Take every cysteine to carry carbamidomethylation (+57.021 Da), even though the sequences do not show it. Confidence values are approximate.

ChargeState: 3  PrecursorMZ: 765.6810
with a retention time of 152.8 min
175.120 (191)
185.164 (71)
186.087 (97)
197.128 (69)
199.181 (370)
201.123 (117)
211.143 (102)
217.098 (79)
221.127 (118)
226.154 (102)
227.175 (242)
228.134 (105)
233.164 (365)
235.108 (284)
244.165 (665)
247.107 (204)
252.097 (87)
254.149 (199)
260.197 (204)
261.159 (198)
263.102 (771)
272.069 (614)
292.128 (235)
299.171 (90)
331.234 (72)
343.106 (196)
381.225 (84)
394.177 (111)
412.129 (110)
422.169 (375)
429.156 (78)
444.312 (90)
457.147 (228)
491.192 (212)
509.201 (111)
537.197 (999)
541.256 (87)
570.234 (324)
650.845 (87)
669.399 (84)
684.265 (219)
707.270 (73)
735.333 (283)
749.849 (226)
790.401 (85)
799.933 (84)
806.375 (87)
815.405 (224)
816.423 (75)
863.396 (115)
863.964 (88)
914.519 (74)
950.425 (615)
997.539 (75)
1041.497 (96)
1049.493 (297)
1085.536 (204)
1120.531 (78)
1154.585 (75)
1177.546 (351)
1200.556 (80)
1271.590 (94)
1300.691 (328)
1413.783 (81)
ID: (pyro)-QYFDFLSAYGAVSQGHCHPK
Match confidence: 99%
Next best: n/a
Modifications: cyclisation to pyroglutamate on the N-terminus
Formula: C105H143N27O30S
Bond coverage: 13 of 19
Protein: Ornithine aminotransferase, mitochondrial (Oat, P29758)
Protein positions: 77-96
Organism: Mus musculus
Observed mass: 2294.021 Da
Fragment matches: 537.197 is b4 | 244.165 is y2 | 950.425 is y8 | 422.169 is b3 | 1177.546 is y11 | 1049.493 is y9 | 735.333 is y6 | 292.128 is AYG internal | 749.849 is y14++ | 684.265 is b5 | 247.107 is a2 | 863.396 is y7 | 394.177 is a3 | 509.201 is a4 | 228.134 is GAV internal | 226.154 is y2-H2O | 806.375 is y15++ | 541.256 is y4 | 381.225 is y3 | 1120.531 is y10

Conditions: The sample derives from Mus musculus. Recorded for this sample: material: whole brain lysate immunoprecipitate; treatment: anti-Gαo IP, GDP; dose: 100 µM nucleotide; extract: gel plug in-gel tryptic digest. Digestion protease: trypsin. Instrument used: Q Exactive Plus.